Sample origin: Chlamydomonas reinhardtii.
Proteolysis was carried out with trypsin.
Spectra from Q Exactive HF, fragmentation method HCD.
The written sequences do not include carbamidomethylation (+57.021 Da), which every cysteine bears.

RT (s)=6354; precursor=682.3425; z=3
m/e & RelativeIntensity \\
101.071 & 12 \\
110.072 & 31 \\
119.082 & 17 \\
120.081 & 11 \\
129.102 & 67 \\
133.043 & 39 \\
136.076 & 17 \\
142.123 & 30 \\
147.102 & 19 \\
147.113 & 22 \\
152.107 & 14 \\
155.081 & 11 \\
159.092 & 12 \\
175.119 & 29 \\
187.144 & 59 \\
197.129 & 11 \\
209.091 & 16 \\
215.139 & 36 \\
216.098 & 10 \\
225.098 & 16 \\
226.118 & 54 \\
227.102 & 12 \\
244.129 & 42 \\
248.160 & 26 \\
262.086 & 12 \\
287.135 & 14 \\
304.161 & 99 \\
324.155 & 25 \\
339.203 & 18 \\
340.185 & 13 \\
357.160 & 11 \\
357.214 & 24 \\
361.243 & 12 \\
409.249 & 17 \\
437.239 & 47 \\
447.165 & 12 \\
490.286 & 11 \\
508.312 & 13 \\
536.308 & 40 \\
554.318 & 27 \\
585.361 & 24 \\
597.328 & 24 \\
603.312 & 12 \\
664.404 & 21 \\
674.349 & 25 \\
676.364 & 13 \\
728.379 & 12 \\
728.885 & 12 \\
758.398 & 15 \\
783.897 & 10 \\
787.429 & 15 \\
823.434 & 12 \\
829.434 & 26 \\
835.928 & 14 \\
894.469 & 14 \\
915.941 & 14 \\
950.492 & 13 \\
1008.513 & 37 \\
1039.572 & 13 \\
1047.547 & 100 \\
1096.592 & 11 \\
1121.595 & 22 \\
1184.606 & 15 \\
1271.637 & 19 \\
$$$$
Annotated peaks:
1047.547 y(9)
304.161 y(2)
187.144 a(2)
133.043 imm. C(cam)
215.139 b(2)
110.072 imm. H
175.119 y(1)
674.349 y(6)
1271.637 y(11)
136.076 imm. Y
1184.606 y(10)
787.429 y(7)
835.928 y(15)^2
287.135 y(2)-NH3
915.941 y(16)^2
950.492 y(8)
101.071 imm. Q
447.165 internal-CSQA
728.885 y(13)^2 iso1
728.379 y(13)^2
603.312 y(5)
357.160 b(3)-H2O
197.129 b(2)-H2O
783.897 y(14)-NH3^2
Assignment: LTCSQALSHPYLAALDER
ID confidence: confident
Calculated mass: 2044.0048 Da; Precursor error: +0.4 ppm; Stretches of unproven order: L1-T2, S4-Q5, A6-L7, A14-D16